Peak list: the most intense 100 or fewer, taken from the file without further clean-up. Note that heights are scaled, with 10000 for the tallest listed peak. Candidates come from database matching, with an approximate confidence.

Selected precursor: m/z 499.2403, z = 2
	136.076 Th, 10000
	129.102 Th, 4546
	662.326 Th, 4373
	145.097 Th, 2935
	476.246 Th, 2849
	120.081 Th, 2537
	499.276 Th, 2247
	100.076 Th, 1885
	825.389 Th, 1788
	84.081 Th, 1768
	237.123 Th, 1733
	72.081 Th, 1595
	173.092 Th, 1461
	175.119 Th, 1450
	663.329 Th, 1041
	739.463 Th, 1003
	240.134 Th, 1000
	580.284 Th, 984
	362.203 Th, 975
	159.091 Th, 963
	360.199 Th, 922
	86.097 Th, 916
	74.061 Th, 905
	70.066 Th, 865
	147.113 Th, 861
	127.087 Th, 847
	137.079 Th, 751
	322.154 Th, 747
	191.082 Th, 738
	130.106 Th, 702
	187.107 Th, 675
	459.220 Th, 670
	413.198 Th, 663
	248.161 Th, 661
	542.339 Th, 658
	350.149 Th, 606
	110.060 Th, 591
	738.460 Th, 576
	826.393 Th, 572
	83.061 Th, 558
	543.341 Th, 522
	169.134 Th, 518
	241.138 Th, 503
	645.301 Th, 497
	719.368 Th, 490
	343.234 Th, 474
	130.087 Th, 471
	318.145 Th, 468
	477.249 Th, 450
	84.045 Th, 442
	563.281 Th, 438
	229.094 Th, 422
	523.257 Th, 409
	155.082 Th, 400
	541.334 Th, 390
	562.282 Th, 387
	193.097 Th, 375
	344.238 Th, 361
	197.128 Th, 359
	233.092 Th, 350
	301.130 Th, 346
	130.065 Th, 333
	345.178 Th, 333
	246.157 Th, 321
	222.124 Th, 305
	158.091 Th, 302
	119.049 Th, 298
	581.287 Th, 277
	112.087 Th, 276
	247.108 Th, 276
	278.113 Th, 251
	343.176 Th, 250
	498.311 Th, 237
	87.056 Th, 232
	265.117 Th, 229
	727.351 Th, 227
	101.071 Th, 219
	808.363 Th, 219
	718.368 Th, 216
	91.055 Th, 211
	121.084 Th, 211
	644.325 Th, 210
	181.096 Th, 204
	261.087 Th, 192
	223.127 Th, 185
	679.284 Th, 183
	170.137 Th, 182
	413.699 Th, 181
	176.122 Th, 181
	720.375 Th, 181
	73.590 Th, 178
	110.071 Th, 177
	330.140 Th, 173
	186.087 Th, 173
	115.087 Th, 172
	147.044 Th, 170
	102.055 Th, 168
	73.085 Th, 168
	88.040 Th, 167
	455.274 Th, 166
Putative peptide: ATYWNNTK [99%]
PTMs: none; Molecular formula: C45H64N12O14; Theoretical neutral mass: 996.4665 Da; Matched intensity: 58%; Backbone bonds with an ion: 6 of 7; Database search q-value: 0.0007; Neutral mass: 996.466 Da
Annotated peaks: [(74.061, "imm T"), (84.081, "imm K-NH3"), (87.056, "imm N"), (129.102, "y1-H2O"), (130.087, "y1-NH3"), (130.106, "y1-H2O 13C"), (136.076, "imm Y"), (137.079, "imm Y 13C"), (145.097, "a2"), (147.113, "y1"), (155.082, "b2-H2O"), (159.091, "imm W"), (173.092, "b2"), (229.094, "internal NN"), (237.123, "internal TY-CO"), (247.108, "internal TY-H2O"), (248.161, "y2"), (265.117, "internal TY"), (301.130, "internal WN"), (318.145, "b3-H2O"), (322.154, "internal YW-CO"), (330.140, "internal NNT"), (345.178, "y3-NH3"), (350.149, "internal YW"), (362.203, "y3"), (413.198, "y6++"), (413.699, "y6++ 13C"), (459.220, "y4-NH3"), (476.246, "y4"), (477.249, "y4 13C"), (645.301, "y5-NH3"), (662.326, "y5"), (663.329, "y5 13C"), (808.363, "y6-NH3"), (825.389, "y6"), (826.393, "y6 13C")]

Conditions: The sample analysed here came from Segatella baroniae B14. The sample: strain: B14; material: cells; medium: M2-B. Digestion was done with trypsin. Spectra were acquired by HCD fragmentation; the instrument was Q Exactive HF.